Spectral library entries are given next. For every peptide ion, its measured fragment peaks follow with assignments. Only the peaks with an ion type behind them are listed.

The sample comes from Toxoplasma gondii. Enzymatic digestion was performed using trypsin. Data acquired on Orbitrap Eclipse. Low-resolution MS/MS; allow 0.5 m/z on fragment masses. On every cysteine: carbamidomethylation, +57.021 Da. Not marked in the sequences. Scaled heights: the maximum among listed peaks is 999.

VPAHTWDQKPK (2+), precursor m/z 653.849
110.0 143 Imm-H
147.2 71 y1
169.2 114 a2
197.2 119 b2
226.2 163 y2-H2O
244.2 647 y2
268.2 47 b3
372.3 98 y3
377.3 104 a4
405.3 101 b4
482.4 61 y4-H2O
483.4 69 y4-NH3
488.3 46 b5-H2O
500.4 226 y4
501.4 51 y4 13C
506.4 79 b5
511.5 233 y8-H2O++
520.4 353 y8++
555.9 89 y9++
595.6 250 y10-H2O++
604.6 999 y10++
615.4 62 y5
645.1 335 precursor-H2O++
789.6 42 b7-H2O
801.5 135 y6
802.6 58 y6 13C
807.5 147 b7
808.5 91 b7 13C
902.6 238 y7
903.6 141 y7 13C
935.6 66 b8
1039.7 118 y8
1040.7 47 y8 13C
1063.7 198 b9
1064.7 100 b9 13C
1110.7 164 y9
1111.7 97 y9 13C
ID confidence: 0.99

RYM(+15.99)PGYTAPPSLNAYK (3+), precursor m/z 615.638
129.1 175 y1-H2O or a1
136.1 393 Imm-Y
147.1 131 y1
311.4 142 b5++
439.3 111 a3
445.4 917 y8++
467.3 356 b3
468.2 153 b3 13C
621.3 222 b5
695.4 106 y6
784.4 130 b6
792.6 408 y7
867.5 183 b7-H2O
868.4 115 b7-H2O 13C
885.5 112 b7
889.6 999 y8
890.6 441 y8 13C
956.6 289 b8
957.5 179 b8 13C
ID confidence: 0.99

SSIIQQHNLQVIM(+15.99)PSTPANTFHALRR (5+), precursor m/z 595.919
147.1 74 a2
175.1 132 y1 or b2
270.2 82 b3-H2O
288.2 67 b3
490.1 92 y13+++
511.4 82 b9++ or b5-H2O
575.5 211 b10++
642.6 283 y11++
657.3 91 b6
734.6 999 y13++
808.2 179 y14++
864.8 67 y15++
ID confidence: 0.99